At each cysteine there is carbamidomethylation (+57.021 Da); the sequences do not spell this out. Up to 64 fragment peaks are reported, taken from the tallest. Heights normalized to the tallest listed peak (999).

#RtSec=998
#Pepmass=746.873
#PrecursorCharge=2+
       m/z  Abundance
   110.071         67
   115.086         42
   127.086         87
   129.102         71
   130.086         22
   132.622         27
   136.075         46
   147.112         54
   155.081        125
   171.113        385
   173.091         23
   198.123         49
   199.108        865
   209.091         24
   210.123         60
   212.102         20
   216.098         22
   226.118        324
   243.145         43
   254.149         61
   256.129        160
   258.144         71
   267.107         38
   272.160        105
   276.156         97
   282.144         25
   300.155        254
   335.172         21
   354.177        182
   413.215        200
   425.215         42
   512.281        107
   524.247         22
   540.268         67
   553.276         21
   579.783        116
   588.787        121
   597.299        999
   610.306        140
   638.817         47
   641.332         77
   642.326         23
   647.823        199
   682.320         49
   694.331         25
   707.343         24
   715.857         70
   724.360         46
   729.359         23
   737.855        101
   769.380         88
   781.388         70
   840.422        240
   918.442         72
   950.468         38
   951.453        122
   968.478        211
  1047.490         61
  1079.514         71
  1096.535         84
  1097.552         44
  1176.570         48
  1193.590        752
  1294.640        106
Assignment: [+26.0157]-TATPQQAQEVHEK, 75%
Labelled peaks:
ion	m/z
y10^2+	597.299
b2	199.108
y10	1193.590
a2	171.113
int. PQ	226.118
b3	300.155
y7	840.422
y8	968.478
y3	413.215
y11^2+	647.823
int. PQQ	354.177
int. AT-18	155.081
y8-17	951.453
y10-17^2+	588.787
y4	512.281
y11	1294.640
a3	272.160
y2	276.156
y6	769.380
y9	1096.535
y5	641.332
y2-18	258.144
y9-17	1079.514
y1-18	129.102
H immonium	110.071
y1	147.112
int. PQ-28	198.123
y10-17	1176.570
y11-18^2+	638.817
b7	724.360
int. PQQA	425.215
int. HE	267.107
y8-18	950.468
b3-18	282.144
b7-17	707.343
int. AT	173.091
y1-17	130.086
int. PQQAQ	553.276

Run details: The sample was sourced from Homo sapiens. Sample conditions: strain: LN308 glioblastoma cell line; material: conditioned medium (secretome); medium: serum-free DMEM; extract: ethanol-precipitated proteins, tryptic digest. The proteins had been digested by trypsin. Fragmentation was carried out by HCD, with Q Exactive as the instrument.